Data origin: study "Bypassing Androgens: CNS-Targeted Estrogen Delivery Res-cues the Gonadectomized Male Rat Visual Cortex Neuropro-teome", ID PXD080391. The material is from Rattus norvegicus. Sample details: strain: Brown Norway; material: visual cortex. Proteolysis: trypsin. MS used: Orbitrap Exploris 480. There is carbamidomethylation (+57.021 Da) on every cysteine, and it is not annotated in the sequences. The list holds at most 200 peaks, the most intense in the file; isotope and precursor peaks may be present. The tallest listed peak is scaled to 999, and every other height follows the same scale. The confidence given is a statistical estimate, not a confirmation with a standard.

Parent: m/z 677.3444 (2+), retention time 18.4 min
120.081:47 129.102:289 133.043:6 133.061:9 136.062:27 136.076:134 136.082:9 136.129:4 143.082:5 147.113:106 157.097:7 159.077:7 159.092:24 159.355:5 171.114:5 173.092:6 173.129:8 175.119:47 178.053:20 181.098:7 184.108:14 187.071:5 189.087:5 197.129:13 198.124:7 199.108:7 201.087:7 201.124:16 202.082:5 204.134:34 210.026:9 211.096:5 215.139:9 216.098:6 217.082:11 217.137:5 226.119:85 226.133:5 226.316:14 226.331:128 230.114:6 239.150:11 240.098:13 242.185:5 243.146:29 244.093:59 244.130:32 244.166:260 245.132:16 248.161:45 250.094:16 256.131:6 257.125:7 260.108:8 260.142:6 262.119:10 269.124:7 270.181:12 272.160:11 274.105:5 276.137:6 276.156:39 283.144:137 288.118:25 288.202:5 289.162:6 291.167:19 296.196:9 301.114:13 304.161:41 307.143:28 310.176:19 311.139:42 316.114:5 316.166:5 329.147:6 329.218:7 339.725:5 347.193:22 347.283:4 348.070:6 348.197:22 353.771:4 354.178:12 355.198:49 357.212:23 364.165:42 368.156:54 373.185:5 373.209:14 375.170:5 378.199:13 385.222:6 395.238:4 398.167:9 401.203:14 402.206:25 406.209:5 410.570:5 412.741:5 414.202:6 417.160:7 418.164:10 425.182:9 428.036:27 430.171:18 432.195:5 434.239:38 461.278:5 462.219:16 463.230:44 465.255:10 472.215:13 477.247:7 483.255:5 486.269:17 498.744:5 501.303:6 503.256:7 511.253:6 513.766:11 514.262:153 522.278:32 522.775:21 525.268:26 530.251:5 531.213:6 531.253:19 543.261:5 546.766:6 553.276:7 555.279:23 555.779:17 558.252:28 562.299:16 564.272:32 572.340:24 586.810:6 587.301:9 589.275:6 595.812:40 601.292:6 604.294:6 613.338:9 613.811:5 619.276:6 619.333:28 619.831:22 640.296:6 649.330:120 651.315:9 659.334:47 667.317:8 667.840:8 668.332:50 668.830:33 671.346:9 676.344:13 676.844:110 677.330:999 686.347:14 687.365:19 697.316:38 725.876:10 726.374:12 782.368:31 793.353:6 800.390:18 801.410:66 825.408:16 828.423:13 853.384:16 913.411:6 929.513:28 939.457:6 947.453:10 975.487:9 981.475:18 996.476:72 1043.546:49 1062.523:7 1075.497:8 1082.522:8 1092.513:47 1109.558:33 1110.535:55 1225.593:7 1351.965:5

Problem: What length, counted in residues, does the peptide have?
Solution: The peptide is 11 residues long.

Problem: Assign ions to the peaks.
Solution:
120.081: imm F
129.102: y1-H2O+
136.076: imm Y
147.113: y1+
244.166: y2+
283.144: a2+
301.114: int(NDA)
311.139: b2+
355.198: y3-H2O+
373.209: y3+
425.182: b3+
465.255: y8++
472.215: int(NKND)
501.303: y4+
513.766: y9-NH3++
522.278: y9++
522.775: y9++ 13C
553.276: b4+
572.340: y5+
586.810: y10-H2O++
587.301: y10-NH3++
595.812: y10++
604.294: b10++
667.317: b5+
668.332: parent-H2O++
668.830: parent-H2O++ 13C
687.365: y6+
801.410: y7+
853.384: b7+
929.513: y8+
981.475: b8+
1043.546: y9+
1092.513: b9-H2O+

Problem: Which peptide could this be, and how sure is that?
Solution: YFNKNDAKEPK
Chance of being right: 0.99

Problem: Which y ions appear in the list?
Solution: y1, y2, y3, y4, y5, y6, y7, y8, y9 and y10.

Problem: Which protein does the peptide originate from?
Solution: ArfGAP with dual PH domains 1 (Adap1, A0A8I5ZRW6), residues 212 to 222 (shared; other genes: 2).